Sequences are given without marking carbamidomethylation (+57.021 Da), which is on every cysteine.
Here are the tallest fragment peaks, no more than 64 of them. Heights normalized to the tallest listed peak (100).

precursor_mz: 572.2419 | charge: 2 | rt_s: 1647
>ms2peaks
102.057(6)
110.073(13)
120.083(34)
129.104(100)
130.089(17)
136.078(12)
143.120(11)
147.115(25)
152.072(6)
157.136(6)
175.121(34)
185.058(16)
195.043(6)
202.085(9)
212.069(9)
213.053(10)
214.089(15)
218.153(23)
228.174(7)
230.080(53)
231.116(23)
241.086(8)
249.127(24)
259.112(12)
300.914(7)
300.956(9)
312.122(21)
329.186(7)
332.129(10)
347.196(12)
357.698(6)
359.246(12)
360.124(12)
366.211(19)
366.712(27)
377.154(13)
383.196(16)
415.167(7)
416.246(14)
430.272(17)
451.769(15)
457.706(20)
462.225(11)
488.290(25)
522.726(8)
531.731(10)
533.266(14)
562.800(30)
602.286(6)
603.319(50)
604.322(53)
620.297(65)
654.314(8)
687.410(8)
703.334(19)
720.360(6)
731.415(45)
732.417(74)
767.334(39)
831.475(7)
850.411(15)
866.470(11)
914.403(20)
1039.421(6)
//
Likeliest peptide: DNFM[+15.9949]SADEAK (99%)
Mods: oxidation on M4; Theoretical neutral mass: 1142.4550 Da; Error: +12.4 ppm; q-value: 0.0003; Order not fixed by the main ion series: D1-N2
Ions assigned:
mz,ion
102.057,imm. E
120.083,imm. F
129.104,y(1)-H2O
130.089,y(1)-NH3
147.115,y(1)
202.085,a(2)
212.069,b(2)-H2O
213.053,b(2)-NH3
218.153,y(2)
230.080,b(2)
329.186,y(3)-H2O
347.196,y(3)
360.124,b(3)-NH3
377.154,b(3)
457.706,y(8)²⁺
462.225,y(4)
533.266,y(5)
602.286,y(6)-H2O
620.297,y(6)
703.334,y(7)-CH4SO
767.334,y(7)
850.411,y(8)-CH4SO
914.403,y(8)

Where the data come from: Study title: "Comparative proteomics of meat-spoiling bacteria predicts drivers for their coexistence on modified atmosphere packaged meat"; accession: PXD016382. Recorded for this sample: material: bacterial cells; medium: meat simulation medium; time: exponential growth phase. The digest was prepared with trypsin. For these measurements the instrument was Q Exactive HF-X and fragmentation was done by HCD.